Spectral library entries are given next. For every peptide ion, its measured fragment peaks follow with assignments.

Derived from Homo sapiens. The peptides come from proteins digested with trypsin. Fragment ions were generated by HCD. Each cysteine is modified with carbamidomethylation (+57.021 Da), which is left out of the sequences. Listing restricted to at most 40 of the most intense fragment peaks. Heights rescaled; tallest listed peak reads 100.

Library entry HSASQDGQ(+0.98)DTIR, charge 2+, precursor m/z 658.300
110.07 100 Imm-H
138.07 4
156.08 4
175.12 13 y1
179.09 3
180.08 4
197.10 7 a2
207.09 3 b2-H2O
225.10 52 b2
248.12 8
260.12 2
278.13 4 b3-H2O
280.03 3
296.14 8 b3
356.16 2
365.16 4 b4-H2O
383.17 5 b4
389.25 13 y3
493.22 4 b5-H2O
504.28 4 y4
511.23 5 b5
540.73 4
566.12 3
608.24 2 b6-H2O
626.25 8 b6
634.29 3
640.29 5
649.30 56 precursor-H2O++
690.34 31 y6
759.37 3
787.36 3 y7-H2O
805.37 20 y7
916.40 2 y8-NH3
927.35 5 b9
933.43 7 y8
1020.46 22 y9
1091.50 40 y10
1160.53 4 y11-H2O
1178.53 39 y11
1188.52 6
Confidence: high